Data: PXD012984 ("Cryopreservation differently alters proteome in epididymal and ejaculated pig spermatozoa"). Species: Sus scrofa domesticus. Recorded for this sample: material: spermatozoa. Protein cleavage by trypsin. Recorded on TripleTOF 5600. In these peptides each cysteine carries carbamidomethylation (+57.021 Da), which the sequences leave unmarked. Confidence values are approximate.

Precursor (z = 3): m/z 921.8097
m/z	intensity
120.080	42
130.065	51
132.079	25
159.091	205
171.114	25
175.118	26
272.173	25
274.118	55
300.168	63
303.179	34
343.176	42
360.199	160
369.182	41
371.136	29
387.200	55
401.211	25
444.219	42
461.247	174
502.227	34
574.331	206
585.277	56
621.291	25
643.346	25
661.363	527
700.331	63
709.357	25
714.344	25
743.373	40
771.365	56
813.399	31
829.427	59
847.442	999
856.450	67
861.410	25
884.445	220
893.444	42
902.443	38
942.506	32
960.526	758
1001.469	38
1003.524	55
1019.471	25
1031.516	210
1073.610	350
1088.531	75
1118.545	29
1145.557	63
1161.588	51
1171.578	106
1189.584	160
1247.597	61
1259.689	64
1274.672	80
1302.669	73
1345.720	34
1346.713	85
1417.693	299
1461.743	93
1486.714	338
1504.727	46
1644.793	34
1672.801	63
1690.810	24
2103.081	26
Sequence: AVEEDRALFGTIDSWLIWSLTGGAR (very strong, 99%)
Explained intensity: 91% | Backbone bonds with an ion: 19 of 24 | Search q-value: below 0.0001 | Measured neutral mass: 2762.407 Da
Assignments:
mz,ion
120.080,imm(F)
159.091,imm(W)
171.114,b2
175.118,y1
274.118,int(SW)
300.168,int(WL)
303.179,y3
343.176,y4-17
360.199,y4
387.200,int(SWL)
444.219,y5-17
461.247,y5
502.227,int(IDSW)
574.331,y6
643.346,y7-18
661.363,y7
700.331,b6
709.357,b13^2+
743.373,a7
771.365,b7
829.427,y8-18
847.442,y8
856.450,a8
884.445,b8
893.444,b16-18^2+
902.443,b16^2+
942.506,y9-18
960.526,y9
1003.524,a9
1031.516,b9
1073.610,y10
1088.531,b10
1161.588,a11
1171.578,b11-18
1189.584,b11
1259.689,y11
1274.672,a12
1302.669,b12
1346.713,y12
1417.693,b13
1461.743,y13
1486.714,b14-18
1504.727,b14
1672.801,b15-18
1690.810,b15
2103.081,b18